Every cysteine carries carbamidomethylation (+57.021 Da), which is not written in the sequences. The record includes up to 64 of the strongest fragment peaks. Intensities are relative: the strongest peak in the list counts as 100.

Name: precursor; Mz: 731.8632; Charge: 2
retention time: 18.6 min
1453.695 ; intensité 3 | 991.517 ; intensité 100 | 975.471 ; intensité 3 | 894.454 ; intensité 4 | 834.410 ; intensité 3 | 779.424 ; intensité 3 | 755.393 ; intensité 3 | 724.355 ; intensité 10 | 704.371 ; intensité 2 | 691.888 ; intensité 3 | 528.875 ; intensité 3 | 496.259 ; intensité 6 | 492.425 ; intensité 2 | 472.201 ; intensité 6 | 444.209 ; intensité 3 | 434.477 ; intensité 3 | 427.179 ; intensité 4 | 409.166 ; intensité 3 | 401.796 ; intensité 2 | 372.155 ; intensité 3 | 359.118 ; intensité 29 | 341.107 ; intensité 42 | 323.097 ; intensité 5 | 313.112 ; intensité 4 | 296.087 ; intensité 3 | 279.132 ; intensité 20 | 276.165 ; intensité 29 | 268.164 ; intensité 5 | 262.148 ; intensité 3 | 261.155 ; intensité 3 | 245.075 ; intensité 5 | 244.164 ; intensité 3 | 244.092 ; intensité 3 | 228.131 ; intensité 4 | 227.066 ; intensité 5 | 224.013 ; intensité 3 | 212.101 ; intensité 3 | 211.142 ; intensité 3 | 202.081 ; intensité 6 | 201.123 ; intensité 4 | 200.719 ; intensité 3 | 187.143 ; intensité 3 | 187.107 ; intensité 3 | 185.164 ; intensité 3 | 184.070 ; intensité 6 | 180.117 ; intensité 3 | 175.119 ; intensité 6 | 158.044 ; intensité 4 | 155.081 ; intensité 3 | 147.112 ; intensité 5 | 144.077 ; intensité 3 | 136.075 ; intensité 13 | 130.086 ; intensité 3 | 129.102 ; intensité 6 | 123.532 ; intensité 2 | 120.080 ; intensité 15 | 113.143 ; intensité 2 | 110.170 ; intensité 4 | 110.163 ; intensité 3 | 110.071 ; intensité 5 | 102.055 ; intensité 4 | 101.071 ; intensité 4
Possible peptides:
- [Formyl]-ESNIPGLYGIDTR - 0.85
PTMs: formylation on the N-terminus
Formula: C63H99N17O23
Calculated monoisotopic mass: 1461.7100 Da
Mass error: +1.3 ppm
Bonds covered: 8 of 12
Protein: Multifunctional protein pyr1-3 (pyr1-3, P20054)
Precursor neutral mass: 1461.712 Da
Interpreted peaks: 102.055 [immonium E], 136.075 [immonium Y], 155.081 [int. PG], 158.044 [b1], 175.119 [y1], 184.070 [int. SN-H2O], 202.081 [int. SN], 211.142 [int. IP], 227.066 [b2-H2O], 228.131 [int. NI], 245.075 [b2], 268.164 [int. IPG], 276.165 [y2], 341.107 [b3-H2O], 359.118 [b3], 444.209 [a4], 472.201 [b4], 496.259 [y9^2], 724.355 [y6], 894.454 [y8], 991.517 [y9]

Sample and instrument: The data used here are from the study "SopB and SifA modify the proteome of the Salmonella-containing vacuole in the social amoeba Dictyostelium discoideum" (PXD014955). Organisms in this study: Dictyostelium discoideum and Salmonella enterica subsp. enterica serovar Typhimurium str. 14028S. Experimental condition: fraction: gel slice 2. Digested with trypsin. Spectra were acquired by HCD fragmentation; the instrument was Q Exactive.